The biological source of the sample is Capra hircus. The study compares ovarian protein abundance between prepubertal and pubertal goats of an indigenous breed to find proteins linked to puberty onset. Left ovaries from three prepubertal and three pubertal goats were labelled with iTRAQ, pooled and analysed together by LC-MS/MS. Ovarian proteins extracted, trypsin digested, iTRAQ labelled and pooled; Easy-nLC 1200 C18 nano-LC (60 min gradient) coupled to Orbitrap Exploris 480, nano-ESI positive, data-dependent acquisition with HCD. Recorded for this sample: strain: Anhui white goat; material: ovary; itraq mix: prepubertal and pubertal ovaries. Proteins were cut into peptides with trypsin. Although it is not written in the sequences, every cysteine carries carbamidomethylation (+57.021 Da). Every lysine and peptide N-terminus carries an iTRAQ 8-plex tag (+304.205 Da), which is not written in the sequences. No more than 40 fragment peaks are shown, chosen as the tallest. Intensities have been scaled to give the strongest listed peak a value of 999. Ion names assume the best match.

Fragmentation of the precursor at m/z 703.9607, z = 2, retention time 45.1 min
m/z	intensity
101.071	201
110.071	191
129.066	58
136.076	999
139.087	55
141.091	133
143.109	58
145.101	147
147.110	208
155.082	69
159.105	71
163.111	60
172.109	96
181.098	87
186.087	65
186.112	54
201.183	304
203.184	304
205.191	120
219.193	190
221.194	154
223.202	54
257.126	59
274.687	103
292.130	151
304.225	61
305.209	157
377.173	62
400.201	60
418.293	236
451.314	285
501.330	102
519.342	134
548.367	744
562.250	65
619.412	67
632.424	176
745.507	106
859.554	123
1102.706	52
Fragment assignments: 451.314 y1; 548.367 y2; 418.293 b1; 519.342 b2; 632.424 b3; 745.507 b4; 859.554 b5; 501.330 b2-H2O; 305.209 tag ion
Best candidate: LTLLNPK, probability 99%
Monoisotopic mass: 1405.9118 Da | Error: -3.5 ppm | Explained intensity: 32% | Cleavages seen: 6 of 6 | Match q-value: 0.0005 | Protein match: ATP-citrate synthase (ACLY, A0A8C2R286) | Residues: 266-272 | Protein's organism: Capra hircus | Measured neutral mass: 1405.907 Da